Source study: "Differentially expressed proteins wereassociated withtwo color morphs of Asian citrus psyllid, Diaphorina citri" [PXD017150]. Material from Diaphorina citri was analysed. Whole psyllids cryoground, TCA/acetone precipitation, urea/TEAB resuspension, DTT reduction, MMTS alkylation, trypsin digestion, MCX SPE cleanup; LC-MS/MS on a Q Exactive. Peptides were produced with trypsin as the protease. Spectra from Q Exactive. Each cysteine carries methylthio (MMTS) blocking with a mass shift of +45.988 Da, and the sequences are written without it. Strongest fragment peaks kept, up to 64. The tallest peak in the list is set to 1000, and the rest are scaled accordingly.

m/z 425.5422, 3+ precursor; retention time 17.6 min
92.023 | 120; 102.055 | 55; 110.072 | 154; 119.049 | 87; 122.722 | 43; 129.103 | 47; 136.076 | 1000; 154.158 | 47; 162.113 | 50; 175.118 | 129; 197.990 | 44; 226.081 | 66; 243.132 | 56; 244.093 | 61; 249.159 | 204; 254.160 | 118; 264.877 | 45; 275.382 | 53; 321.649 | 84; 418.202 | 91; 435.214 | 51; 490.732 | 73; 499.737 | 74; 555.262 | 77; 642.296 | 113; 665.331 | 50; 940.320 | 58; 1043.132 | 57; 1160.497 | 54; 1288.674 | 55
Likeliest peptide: YLENLSHNER [0.99]
Modifications: none
Mass error: -0.3 ppm
Intensity explained: 71%
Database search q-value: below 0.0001
Order taken from the database: Y1-L2, N4-L5, N8-E9
Assignments: 102.055: imm. E, 110.072: imm. H, 136.076: imm. Y, 175.118: y1, 226.081: EN-H2O internal, 243.132: LE internal, 244.093: EN internal, 249.159: a2, 321.649: y5^2, 418.202: y3, 435.214: y7^2, 490.732: y8-H2O^2, 499.737: y8^2, 555.262: y4, 642.296: y5